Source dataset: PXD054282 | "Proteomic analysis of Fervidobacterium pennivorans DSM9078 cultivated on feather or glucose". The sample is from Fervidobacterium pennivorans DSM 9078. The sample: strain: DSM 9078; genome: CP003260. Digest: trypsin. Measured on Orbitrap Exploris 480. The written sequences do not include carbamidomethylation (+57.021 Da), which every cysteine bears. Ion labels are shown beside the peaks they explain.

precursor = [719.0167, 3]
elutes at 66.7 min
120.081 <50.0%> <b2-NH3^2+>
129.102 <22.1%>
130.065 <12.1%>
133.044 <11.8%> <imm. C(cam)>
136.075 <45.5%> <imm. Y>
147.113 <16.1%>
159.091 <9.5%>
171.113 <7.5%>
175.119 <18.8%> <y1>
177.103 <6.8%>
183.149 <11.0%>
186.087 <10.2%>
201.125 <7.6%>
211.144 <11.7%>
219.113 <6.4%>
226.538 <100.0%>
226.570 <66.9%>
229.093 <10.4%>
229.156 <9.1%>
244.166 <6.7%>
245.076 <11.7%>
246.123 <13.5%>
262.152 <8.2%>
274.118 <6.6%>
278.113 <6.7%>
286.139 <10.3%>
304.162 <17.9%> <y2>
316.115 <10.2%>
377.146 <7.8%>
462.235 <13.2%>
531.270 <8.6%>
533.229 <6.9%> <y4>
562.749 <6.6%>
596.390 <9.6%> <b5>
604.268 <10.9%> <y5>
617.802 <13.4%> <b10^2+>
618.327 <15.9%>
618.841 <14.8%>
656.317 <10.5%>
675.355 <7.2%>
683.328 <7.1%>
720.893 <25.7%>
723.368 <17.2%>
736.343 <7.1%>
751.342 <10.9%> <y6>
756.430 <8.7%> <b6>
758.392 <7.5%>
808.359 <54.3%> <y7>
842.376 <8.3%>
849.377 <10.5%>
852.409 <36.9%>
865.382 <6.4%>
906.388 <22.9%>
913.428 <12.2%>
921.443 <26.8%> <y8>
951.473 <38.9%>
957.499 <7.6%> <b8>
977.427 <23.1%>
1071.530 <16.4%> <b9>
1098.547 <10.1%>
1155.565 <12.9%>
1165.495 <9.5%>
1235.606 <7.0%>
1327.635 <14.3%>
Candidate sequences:
1) RVLNLCSNNYLGFANDER, 99%
Modified residues: only the fixed ones
Chemical formula: C91H143N29O30S
Monoisotopic mass: 2154.0276 Da
Explained intensity: 29%
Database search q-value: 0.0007
Species: Fervidobacterium pennivorans
Neutral mass: 2154.028 Da
Residues whose order the peaks leave open: R1-L5, S7-N8, N15-D16